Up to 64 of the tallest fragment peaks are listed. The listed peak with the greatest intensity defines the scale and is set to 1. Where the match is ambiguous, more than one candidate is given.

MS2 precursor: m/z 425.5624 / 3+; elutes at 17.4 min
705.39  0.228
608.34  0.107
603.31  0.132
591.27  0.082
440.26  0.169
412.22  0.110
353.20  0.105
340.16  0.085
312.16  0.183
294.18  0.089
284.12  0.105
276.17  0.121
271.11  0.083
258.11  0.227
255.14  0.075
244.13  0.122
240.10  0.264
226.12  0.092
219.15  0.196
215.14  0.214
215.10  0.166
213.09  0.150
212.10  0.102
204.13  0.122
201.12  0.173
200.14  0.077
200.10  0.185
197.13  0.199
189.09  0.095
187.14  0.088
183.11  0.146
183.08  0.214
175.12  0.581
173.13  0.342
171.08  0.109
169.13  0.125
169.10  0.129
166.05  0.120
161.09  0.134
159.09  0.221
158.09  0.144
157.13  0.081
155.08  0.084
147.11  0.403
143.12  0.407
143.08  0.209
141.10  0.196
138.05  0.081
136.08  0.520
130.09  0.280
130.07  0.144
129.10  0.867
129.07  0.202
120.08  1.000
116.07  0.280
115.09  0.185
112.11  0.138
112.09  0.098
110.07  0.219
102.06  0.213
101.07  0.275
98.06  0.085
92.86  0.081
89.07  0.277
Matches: {"AQQEIPADKFK": "secure, 99%"}
Modified residues: none | Protein match: S41 family peptidase (F7D13_08570, A0ABX6EJF9) | Location: 225-235
Fragment assignments: 147.11 y1, 294.18 y2, 608.34 y5, 705.39 y6, 353.20 y6^2, 200.10 b2, 129.10 y1-H2O, 130.09 y1-NH3, 183.08 b2-NH3, 284.12 int(PAD), 412.22 int(PADK), 101.07 imm(Q), 102.06 imm(E), 120.08 imm(F)

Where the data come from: Microbial communities from a methane-fed bioreactor using selenate as the electron acceptor were studied to link community members to methane oxidation and selenate reduction. Metagenomes from biological replicates served as the protein database for metaproteomic detection of expressed proteins. The sample: organism: bioreactor microbial community (Methylocystis, Pseudoxanthomonas, Meiothermus); treatment: methane with selenate as electron acceptor. enzyme=trypsin. Mass spectrometer Q Exactive Plus, fragmentation HCD.